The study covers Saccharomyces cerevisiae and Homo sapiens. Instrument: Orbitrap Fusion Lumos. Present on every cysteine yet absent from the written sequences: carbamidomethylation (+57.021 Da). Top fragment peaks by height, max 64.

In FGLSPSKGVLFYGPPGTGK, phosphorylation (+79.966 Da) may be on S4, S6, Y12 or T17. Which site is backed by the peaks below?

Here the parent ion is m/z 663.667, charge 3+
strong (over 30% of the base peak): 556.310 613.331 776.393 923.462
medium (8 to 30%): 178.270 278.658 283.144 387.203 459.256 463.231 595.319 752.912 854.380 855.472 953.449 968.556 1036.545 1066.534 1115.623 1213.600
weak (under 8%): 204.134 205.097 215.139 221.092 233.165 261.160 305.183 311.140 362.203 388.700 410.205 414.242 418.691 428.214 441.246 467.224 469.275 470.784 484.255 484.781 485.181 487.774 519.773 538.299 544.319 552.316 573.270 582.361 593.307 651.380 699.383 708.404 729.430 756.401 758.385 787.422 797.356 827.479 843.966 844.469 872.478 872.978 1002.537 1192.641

With the modification at S4, the peptide reads FGLS(ph)PSKGVLFYGPPGTGK. b_4 at 485.181 and y_15 2+ at 752.912 can be matched with the modification on S4, but not with it on S6. The evidence from y_8 at 776.393, y_9 at 923.462 and b_10 at 1066.534 fits S4 and not Y12. The evidence from y_6 at 556.310, y_7 at 613.331 and y_8 at 776.393 fits S4 and not T17.

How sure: 99%
What each peak is:
m/z 613.33: y_7
m/z 776.39: y_8
m/z 556.31: y_6
m/z 923.46: y_9
m/z 459.26: y_5
m/z 1066.53: b_10
m/z 953.45: b_9
m/z 968.56: b_10-H3PO4
m/z 855.47: b_9-H3PO4
m/z 1115.62: b_11-H3PO4
m/z 278.66: y_6 2+
m/z 752.91: y_15 2+
m/z 595.32: y_7-H2O
m/z 283.14: int FY-CO
m/z 1213.60: b_11
m/z 1036.55: y_10
m/z 854.38: b_8
m/z 387.20: b_4-H3PO4
m/z 538.30: y_6-H2O
m/z 233.17: int LF-CO
m/z 205.10: b_2
m/z 582.36: int PSKGVL
m/z 787.42: y_16-H3PO4 2+
m/z 484.78: b_10-H3PO4 2+
m/z 388.70: y_8 2+
m/z 410.21: int PPGTG
m/z 756.40: b_8-H3PO4
m/z 699.38: b_7-H3PO4
m/z 204.13: y_2
m/z 797.36: b_7
m/z 261.16: int LF
m/z 485.18: b_4
m/z 844.47: y_17-H3PO4 2+ 13C
m/z 1192.64: y_12
m/z 305.18: y_3
m/z 441.25: y_5-H2O
m/z 872.48: y_18-H3PO4 2+
m/z 311.14: int FY
m/z 469.28: int PSKGV
m/z 484.26: b_5-H3PO4
m/z 221.09: int YG
m/z 418.69: b_8-H2O 2+
m/z 843.97: y_17-H3PO4 2+
m/z 758.39: y_8-H2O
m/z 362.20: y_4